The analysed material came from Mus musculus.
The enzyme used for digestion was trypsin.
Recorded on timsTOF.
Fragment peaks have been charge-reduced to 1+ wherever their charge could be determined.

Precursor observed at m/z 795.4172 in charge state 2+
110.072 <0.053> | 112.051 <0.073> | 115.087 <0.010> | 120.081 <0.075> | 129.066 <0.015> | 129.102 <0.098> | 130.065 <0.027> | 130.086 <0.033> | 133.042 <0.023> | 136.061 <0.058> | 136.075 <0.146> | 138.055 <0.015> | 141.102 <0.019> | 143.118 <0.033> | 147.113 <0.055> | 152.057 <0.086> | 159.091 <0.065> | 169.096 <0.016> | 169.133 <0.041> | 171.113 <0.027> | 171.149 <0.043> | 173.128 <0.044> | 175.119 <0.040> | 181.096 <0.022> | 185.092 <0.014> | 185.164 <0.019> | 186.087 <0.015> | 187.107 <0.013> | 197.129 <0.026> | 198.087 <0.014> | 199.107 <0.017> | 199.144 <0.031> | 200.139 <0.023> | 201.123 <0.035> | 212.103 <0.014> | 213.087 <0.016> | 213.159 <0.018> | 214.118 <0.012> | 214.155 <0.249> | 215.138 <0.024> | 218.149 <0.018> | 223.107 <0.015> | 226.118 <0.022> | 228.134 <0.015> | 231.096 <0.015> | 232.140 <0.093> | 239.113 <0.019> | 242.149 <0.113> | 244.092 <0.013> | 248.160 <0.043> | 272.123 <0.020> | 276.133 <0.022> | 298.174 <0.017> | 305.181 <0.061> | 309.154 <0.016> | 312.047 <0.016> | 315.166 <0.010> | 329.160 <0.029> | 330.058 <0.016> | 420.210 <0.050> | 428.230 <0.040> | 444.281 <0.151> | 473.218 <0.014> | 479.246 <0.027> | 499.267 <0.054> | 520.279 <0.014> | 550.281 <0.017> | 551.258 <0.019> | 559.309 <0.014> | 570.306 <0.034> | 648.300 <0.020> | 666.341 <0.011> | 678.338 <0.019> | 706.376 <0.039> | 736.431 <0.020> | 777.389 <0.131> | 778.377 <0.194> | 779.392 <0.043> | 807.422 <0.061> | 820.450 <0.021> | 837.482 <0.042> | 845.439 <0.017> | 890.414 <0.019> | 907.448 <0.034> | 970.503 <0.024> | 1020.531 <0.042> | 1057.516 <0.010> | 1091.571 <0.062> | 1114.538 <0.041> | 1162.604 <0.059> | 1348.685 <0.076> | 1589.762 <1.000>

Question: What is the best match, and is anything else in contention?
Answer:
- [Carbamidomethyl]-AIWAALQTQASSSAK | 0.85

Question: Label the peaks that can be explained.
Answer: b1 = 129.066 | y1-H2O = 129.102 | y1-NH3 = 130.086 | y1 = 147.113 | Imm-W = 159.091 | y2-H2O = 200.139 | y2-NH3 = 201.123 | a2 = 214.155 | y2 = 218.149 | b2 = 242.149 | y3 = 305.181 | int. WAA = 329.160 | b3 = 428.230 | y5 = 479.246 | b4 = 499.267 | y6 = 550.281 | b5 = 570.306 | y13-NH3(2+) = 666.341 | y7 = 678.338 | y8 = 779.392 | y9-NH3 = 890.414 | y9 = 907.448 | y10 = 1020.531 | y11 = 1091.571 | y12 = 1162.604 | y13 = 1348.685

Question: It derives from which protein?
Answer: UDP-glucose:glycoprotein glucosyltransferase 1 (Uggt1, Q6P5E4), residues 813 to 827.